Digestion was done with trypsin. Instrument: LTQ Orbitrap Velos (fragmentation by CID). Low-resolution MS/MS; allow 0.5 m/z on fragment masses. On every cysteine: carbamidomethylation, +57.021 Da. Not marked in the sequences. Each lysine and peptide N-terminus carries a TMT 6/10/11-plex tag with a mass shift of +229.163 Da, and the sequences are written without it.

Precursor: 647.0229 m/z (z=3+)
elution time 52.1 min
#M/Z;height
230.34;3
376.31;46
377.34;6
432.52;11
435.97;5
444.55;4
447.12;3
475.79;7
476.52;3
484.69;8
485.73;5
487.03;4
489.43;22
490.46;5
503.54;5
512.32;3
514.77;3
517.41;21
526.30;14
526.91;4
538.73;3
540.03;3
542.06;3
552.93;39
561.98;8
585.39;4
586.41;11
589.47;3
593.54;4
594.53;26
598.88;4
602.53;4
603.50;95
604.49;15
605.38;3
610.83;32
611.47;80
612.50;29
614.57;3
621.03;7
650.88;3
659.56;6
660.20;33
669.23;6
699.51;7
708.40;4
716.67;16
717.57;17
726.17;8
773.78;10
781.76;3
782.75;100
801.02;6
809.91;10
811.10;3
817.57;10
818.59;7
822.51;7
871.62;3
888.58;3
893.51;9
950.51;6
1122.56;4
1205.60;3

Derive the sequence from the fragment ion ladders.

Precursor neutral mass is 1938.047 Da (m/z 647.0229, charge state 3+).

y ions, from the C-terminus, starting at water plus a proton (19.018):
y1 376.31: +357.29 = K(+229.16)
y2 489.43: +113.12 = L/I
y3 603.50: +114.07 = N
y4 716.67: +113.17 = L/I
y5 817.57: +100.90 = T
y6 888.58: +71.01 = A
From the end of the y ladder to the whole peptide (MH+): 1050.47 = a gap of unknown composition

b ladder (N-terminus first), start = proton (1.007):
b 822.51: +821.50 = a gap of unknown composition
b 893.51: +71.00 = A
b 950.51: +57.00 = G
b 1122.56: +172.05 = a mass that would fit A + T, or D + G

Between the cleavages of b 950.51 and y 888.58, by the precursor mass: 100.97 = T

These singly charged ions give only part of the sequence: [gap 821.50]AGTATLNLK. Read L as L or I.

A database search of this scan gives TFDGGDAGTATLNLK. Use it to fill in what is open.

The gap of 821.50 is [+229.1629]-TFDGGD, calculated 821.376.
Calculated mass 1938.046 Da; observed 1938.047 Da.

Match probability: 99%
Peak annotations:
* 376.31 = y1
* 489.43 = y2
* 603.50 = y3
* 716.67 = y4
* 817.57 = y5
* 888.58 = y6
* 822.51 = b6
* 893.51 = b7
* 950.51 = b8
* 475.79 = b8++
* 526.30 = b9++
* 1122.56 = b10
* 561.98 = b10++
* 782.75 = b14++
* 586.41 = y3-NH3
* 699.51 = y4-NH3
* 871.62 = y6-NH3
* 517.41 = b9-H2O++
* 552.93 = b10-H2O++
* 1205.60 = b11-H2O
* 660.20 = b12-H2O++
* 377.34 = y1 M+1
* 490.46 = y2 M+1
* 604.49 = y3 M+1
* 818.59 = y5 M+1